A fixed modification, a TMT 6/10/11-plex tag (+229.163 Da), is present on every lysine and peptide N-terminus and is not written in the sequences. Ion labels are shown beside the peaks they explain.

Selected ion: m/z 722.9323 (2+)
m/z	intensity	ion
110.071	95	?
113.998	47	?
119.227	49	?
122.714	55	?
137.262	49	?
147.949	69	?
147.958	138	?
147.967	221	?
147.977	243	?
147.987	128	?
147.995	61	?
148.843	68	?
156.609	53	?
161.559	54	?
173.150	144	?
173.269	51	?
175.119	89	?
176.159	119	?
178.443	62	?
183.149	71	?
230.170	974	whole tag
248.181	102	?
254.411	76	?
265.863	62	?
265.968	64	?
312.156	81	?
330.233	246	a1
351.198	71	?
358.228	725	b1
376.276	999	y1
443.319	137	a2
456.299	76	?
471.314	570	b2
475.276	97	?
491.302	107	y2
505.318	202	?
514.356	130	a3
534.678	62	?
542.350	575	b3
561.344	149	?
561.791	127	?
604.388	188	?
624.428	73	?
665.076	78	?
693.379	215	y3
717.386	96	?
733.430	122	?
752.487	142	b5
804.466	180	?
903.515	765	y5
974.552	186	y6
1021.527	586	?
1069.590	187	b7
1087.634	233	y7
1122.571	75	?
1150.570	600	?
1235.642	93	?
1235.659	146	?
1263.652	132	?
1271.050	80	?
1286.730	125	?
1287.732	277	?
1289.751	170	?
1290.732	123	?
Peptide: QLAPIW[+15.9949]DK
Estimated probability: 0.90
Mods: oxidation on W6 | Elemental formula: C62[13C]8H111N13[15N]2O17 | Explained intensity: 50% | Backbone bonds with an ion: 6 of 7 | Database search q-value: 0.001 | Source protein: Protein disulfide-isomerase (P4HB, A0A8C0RUF5) | Location: 404-411 | Species: Canis lupus | Order taken from the database: P4-I5

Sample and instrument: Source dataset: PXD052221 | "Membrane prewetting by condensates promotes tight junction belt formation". Organism(s): Canis lupus familiaris. The sample: strain: MDCK-II. Protein digestion was performed with trypsin. Mass spectrometer used: Orbitrap Fusion Lumos.